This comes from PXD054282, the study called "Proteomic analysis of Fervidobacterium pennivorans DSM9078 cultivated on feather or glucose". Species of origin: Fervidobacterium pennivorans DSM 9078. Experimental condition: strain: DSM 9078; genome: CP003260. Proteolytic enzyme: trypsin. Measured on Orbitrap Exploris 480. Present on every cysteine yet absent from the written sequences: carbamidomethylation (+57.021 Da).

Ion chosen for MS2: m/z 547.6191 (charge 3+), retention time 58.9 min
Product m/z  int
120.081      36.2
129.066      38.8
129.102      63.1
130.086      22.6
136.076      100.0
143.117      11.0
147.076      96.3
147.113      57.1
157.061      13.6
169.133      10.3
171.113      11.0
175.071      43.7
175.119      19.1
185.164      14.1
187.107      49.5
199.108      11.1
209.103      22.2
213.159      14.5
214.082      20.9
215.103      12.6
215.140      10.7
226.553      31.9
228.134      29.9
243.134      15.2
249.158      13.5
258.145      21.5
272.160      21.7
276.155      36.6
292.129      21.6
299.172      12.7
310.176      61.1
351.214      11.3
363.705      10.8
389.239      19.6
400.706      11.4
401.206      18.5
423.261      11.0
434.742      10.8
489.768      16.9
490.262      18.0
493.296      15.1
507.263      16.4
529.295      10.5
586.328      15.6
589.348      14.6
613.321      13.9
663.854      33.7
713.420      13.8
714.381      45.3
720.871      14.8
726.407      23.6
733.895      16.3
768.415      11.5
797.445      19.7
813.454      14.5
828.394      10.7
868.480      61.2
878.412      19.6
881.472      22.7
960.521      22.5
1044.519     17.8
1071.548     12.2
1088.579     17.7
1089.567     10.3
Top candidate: SSGLAHQFVGAYIYK
Confidence: 0.99
PTMs: none
Chemical formula: C77H113N19O21
Theoretical neutral mass: 1639.8358 Da
Share of listed intensity explained: 55%
Bonds covered: 10 of 14
From protein: CRISPR system single-strand-specific deoxyribonuclease Cas10/Csm1 (subtype III-A) (Ferpe_1554, H9UDM8)
Organism: Fervidobacterium pennivorans
Termini: one end was not made by the enzyme
Assigned peaks:
147.113 y1
310.176 y2
423.261 y3
586.328 y4
714.381 y6
813.454 y7
960.521 y8
1088.579 y9
613.321 y10²⁺
733.895 y13²⁺
175.071 b2
828.394 b8
129.102 y1-H2O
130.086 y1-NH3
1071.548 y9-NH3
157.061 b2-H2O
214.082 b3-H2O
147.076 a2
129.066 internal GA
143.117 internal GL-CO
171.113 internal GL
209.103 internal AH
228.134 internal VGA
258.145 internal SGL
292.129 internal GAY
120.081 immonium F
136.076 immonium Y